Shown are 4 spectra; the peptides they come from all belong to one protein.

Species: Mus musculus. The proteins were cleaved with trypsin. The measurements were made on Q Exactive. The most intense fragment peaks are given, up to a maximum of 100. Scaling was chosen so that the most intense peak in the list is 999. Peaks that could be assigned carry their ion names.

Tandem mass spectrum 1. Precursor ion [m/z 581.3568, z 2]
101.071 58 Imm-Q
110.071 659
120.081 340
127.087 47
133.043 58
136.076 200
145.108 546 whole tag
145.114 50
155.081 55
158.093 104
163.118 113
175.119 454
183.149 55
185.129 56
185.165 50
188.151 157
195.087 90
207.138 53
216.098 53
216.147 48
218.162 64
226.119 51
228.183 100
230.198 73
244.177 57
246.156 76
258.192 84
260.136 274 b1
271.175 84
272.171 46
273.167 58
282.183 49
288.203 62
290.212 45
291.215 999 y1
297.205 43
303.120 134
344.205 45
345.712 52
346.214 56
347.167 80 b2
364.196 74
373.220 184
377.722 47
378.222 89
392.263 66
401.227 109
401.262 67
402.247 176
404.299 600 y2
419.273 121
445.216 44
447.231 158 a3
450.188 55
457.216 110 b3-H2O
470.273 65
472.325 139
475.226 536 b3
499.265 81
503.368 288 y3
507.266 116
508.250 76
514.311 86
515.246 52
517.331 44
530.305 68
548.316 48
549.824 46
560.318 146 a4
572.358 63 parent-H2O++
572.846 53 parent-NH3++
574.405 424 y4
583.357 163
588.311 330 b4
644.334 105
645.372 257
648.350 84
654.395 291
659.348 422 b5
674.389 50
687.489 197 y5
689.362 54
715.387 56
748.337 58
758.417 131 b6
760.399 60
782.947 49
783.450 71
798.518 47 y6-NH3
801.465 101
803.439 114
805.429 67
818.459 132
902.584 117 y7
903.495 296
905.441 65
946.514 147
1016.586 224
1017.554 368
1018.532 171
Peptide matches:
* [iTRAQ4plex]-DSQLAVLK[iTRAQ4plex], 0.99

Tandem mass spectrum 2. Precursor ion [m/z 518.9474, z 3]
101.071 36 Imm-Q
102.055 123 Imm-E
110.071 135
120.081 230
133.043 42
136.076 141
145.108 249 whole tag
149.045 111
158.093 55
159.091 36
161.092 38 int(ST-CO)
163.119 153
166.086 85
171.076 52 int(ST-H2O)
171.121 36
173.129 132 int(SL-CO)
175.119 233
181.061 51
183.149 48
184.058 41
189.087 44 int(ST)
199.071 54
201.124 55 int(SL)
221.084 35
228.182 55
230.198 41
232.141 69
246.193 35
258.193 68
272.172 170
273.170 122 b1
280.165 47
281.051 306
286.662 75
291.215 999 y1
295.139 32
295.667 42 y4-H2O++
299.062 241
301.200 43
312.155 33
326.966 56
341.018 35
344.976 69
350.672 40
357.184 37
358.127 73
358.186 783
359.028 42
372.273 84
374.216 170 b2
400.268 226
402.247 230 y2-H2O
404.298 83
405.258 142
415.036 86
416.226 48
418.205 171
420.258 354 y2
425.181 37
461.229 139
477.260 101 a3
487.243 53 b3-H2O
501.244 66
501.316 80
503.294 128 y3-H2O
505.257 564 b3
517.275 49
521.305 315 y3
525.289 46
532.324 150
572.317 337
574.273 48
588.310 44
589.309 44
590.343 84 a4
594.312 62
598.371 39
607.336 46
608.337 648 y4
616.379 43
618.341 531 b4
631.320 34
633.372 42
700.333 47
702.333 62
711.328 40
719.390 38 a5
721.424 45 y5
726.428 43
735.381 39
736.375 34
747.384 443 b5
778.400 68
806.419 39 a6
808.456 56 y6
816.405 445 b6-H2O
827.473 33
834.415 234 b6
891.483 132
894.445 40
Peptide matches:
* [iTRAQ4plex]-QTMLESLSTEK[iTRAQ4plex], 0.99

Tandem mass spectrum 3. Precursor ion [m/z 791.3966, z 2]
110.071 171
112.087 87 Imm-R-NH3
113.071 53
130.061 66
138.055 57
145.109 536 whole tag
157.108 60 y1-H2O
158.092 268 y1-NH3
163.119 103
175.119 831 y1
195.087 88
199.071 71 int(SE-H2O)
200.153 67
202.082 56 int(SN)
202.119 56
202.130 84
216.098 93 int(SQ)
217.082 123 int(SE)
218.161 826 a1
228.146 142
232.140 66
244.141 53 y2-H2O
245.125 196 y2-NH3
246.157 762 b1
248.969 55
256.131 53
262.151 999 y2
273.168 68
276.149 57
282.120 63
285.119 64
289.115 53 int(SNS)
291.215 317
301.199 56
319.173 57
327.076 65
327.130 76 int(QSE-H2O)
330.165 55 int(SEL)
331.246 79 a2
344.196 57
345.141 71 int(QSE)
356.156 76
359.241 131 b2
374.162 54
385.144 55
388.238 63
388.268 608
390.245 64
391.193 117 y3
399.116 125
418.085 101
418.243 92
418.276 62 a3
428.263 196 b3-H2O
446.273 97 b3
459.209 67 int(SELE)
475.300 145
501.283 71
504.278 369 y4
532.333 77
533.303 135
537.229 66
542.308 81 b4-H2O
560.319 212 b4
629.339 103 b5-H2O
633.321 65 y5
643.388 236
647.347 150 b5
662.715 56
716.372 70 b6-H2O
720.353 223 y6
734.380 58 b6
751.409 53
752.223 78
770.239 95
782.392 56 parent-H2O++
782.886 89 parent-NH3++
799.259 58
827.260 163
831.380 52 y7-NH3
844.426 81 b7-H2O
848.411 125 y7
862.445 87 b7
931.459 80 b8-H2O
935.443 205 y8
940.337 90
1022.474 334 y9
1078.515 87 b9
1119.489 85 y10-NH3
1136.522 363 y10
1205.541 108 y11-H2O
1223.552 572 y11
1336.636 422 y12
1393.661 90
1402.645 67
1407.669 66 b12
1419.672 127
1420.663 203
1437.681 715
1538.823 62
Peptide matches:
* [iTRAQ4plex]-TLSNSSQSELESR, 0.99

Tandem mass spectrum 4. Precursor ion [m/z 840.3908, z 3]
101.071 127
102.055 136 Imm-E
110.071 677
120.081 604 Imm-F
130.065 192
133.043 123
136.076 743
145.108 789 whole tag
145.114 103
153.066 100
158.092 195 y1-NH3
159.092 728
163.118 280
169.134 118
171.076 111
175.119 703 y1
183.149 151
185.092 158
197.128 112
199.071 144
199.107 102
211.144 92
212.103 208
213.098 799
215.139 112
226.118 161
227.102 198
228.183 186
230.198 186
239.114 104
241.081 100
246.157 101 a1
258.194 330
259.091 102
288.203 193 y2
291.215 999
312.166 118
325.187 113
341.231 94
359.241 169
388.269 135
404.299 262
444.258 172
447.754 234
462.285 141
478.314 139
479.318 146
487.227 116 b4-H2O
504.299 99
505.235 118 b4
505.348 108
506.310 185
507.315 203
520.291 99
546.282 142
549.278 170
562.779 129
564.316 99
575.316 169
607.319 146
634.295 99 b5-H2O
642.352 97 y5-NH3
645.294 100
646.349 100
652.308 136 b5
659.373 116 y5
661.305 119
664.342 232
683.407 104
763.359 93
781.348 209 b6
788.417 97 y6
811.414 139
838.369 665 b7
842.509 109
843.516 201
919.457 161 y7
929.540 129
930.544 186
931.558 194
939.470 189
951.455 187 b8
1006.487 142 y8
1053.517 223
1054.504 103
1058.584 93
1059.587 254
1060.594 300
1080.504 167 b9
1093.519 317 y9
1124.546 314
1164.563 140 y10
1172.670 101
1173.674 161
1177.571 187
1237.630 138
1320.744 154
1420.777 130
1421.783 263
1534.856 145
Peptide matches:
* [iTRAQ4plex]-EGSSFEGLESSTASSMELEELR, 0.99

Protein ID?
Golgin subfamily A member 5 (Golga5, Q9QYE6).

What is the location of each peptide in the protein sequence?
DSQLAVLK (296-303), EGSSFEGLESSTASSMELEELR (449-470), TLSNSSQSELESR (576-588), QTMLESLSTEK (600-610).

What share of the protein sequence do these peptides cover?
The peptides cover 54 of the 729 residues, i.e. 7%.